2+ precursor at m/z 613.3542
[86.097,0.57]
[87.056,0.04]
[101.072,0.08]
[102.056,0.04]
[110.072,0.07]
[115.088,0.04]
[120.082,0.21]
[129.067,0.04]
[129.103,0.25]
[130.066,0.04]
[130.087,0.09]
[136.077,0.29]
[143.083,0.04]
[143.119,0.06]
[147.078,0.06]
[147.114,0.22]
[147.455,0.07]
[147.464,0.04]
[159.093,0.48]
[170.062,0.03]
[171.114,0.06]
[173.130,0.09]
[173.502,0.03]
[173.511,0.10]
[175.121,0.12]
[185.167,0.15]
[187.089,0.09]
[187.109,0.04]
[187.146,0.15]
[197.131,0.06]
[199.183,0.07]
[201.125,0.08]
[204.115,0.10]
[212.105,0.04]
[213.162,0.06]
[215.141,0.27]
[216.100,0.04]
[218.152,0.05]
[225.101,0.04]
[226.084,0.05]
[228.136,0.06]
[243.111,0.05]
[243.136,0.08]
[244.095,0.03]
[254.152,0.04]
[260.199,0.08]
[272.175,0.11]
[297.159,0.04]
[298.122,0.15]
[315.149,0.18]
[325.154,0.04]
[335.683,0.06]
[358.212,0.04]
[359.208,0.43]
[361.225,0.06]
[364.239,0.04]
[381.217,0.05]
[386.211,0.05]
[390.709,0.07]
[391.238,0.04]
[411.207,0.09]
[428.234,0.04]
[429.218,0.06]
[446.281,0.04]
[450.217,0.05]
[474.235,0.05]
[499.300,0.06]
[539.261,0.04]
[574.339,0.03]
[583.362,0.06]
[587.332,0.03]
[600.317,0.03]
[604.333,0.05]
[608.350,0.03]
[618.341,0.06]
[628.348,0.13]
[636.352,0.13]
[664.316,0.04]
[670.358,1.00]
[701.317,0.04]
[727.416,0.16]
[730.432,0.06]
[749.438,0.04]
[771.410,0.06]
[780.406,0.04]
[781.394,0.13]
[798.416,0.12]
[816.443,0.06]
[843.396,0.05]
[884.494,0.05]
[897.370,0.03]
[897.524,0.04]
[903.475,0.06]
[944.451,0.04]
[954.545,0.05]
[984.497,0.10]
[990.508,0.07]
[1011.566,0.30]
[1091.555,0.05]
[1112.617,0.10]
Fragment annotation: 175.121 -> y1, 272.175 -> y2, 499.300 -> y4, 628.348 -> y5, 727.416 -> y6, 897.524 -> y8, 954.545 -> y9, 1011.566 -> y10, 1112.617 -> y11, 215.141 -> b2, 386.211 -> b5, 197.131 -> b2-H2O, 254.152 -> b3-H2O, 187.146 -> a2, 358.212 -> a5, 216.100 -> internal TGG, 228.136 -> internal GGL, 86.097 -> L/I immonium, 87.056 -> N immonium, 102.056 -> E immonium
Best candidate: ITGGGLVENIPR
ID confidence: very high
Molecular formula: C53H92N16O17
Calculated mass: 1224.6826 Da
Mass error: +9.1 ppm
Share of listed intensity explained: 25%
Bonds covered: 10 of 11
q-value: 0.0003
Protein match: Bifunctional purine biosynthetic protein ADE5,7 (ADE57, P07244)
Protein positions: 698-709
Species: Saccharomyces cerevisiae
Measured neutral mass: 1224.694 Da
Residues the ladder does not order: N9-I10

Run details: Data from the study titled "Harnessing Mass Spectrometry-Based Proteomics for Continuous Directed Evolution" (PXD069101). organism=Saccharomyces cerevisiae. The sample: method: nano C18 LC, Orbitrap Fusion DDA, label-free. Digestion enzyme: trypsin. Dissociation method: HCD.